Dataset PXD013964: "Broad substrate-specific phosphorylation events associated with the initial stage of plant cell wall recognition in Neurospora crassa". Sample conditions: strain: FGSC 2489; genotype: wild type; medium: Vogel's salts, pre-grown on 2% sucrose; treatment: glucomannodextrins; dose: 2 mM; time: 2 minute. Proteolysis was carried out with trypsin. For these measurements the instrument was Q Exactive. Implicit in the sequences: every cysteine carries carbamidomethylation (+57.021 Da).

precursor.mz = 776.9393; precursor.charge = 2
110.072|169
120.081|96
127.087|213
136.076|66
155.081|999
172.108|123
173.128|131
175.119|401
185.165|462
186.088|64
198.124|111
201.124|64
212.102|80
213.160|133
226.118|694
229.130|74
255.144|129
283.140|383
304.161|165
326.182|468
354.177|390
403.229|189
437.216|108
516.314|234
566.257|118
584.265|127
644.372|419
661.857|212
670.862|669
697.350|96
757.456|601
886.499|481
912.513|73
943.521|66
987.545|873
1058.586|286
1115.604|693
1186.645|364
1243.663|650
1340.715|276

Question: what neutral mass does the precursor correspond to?
By the relation M = (m/z − 1.00728) × 2, M is 1551.864 Da.

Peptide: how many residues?
Residues: 15.

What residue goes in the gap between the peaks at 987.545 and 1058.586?
The interval measures 71.041 and matches alanine (A), residue mass 71.037.

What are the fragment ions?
[(175.119, "y1+"), (304.161, "y2+"), (403.229, "y3+"), (516.314, "y4+"), (644.372, "y5+"), (757.456, "y6+"), (886.499, "y7+"), (987.545, "y8+"), (1058.586, "y9+"), (1115.604, "y10+"), (1186.645, "y11+"), (1243.663, "y12+"), (1340.715, "y13+"), (670.862, "y13++"), (213.160, "b2+"), (661.857, "y13-H2O++"), (185.165, "a2+"), (127.087, "internal PG-CO"), (155.081, "internal PG"), (186.088, "internal GAG"), (226.118, "internal PGA"), (283.140, "internal PGAG"), (354.177, "internal PGAGA")]

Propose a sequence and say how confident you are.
{"LVPGAGATEIQLVER": 0.99}

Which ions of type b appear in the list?
b2.

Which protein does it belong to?
T-complex protein 1 subunit theta (NCU07567, Q7S1Y6), residues 408 to 422.